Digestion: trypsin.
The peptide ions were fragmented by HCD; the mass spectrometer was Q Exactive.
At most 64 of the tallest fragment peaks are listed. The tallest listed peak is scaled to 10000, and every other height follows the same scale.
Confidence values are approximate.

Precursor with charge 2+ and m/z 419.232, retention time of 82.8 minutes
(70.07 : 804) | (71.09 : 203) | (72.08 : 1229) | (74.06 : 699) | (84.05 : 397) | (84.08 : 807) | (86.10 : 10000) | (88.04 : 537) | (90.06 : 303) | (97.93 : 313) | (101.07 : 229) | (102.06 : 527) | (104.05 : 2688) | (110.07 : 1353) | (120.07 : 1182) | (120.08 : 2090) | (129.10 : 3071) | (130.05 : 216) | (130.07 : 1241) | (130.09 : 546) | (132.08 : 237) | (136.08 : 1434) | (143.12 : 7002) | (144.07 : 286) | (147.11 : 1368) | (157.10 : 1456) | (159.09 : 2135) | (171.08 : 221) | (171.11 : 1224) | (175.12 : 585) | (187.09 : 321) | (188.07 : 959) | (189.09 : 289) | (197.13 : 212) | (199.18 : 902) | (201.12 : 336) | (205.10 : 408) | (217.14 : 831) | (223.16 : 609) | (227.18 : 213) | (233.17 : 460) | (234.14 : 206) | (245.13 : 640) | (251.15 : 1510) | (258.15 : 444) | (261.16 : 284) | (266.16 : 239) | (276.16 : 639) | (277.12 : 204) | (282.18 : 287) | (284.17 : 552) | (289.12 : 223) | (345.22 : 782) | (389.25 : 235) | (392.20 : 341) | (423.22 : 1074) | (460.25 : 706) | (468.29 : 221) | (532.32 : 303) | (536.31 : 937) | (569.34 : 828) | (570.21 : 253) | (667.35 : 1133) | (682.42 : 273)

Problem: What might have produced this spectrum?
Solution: GLMLFEK
Estimated confidence: 0.99

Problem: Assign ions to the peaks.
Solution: {"E-H2O immonium": 84.05, "K-NH3 immonium": 84.08, "L/I immonium": 86.10, "E immonium": 102.06, "M immonium": 104.05, "F immonium": 120.08, "y1-H2O": 129.10, "y1-NH3": 130.09, "a2": 143.12, "y1": 147.11, "b2": 171.11, "LM-CO internal": 217.14, "LF-CO internal": 233.17, "LM internal": 245.13, "y2-H2O": 258.15, "LF internal": 261.16, "y2": 276.16, "FE internal": 277.12, "MLF internal": 392.20, "y3": 423.22, "y4": 536.31, "y5": 667.35}

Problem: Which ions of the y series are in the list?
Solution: y1, y2, y3, y4 and y5.